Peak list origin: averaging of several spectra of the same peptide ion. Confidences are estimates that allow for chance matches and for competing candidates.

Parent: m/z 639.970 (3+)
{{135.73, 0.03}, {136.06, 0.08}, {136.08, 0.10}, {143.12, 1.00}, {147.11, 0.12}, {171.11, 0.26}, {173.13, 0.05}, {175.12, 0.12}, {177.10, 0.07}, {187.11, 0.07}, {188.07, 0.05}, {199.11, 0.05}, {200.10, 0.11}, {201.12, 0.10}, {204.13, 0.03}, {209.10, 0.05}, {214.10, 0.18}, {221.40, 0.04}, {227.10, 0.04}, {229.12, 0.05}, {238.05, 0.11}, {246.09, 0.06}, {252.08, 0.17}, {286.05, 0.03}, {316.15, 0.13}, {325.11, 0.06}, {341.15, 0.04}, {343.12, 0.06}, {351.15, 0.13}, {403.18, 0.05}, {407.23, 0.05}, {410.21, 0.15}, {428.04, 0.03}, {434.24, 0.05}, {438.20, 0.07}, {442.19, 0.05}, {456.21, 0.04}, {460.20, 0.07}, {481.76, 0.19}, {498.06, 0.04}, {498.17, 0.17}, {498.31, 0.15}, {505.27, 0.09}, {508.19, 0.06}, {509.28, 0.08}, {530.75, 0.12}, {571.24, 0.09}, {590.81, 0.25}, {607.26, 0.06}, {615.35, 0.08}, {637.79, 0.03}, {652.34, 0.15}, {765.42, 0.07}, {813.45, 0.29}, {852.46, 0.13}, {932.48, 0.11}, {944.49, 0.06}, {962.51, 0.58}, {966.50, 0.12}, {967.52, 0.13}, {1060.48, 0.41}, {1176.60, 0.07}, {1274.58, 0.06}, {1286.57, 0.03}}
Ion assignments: y1 +K 147.11; y2 +G 204.13; y4 +H(+79.97)S 508.19; y5 +V 607.26; y9 1060.48; y9++ 530.75; y11 +DV 1274.58; y11++ 637.79; b2 +GI 171.11; y2-NH3 187.11; a2 143.12; int. SLD 316.15; int. PEN 341.15; int. SSLD 403.18
Peptide: GIEGSSLDVPENIVH(+79.97)SGK (good, 90%)
Formula: C78H129N22O32P
From protein: Nucleotide-binding protein YajQ (yajQ, P0A8E7)
Organism: Escherichia coli

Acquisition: Organism(s): Escherichia coli. Fragmentation type: HCD.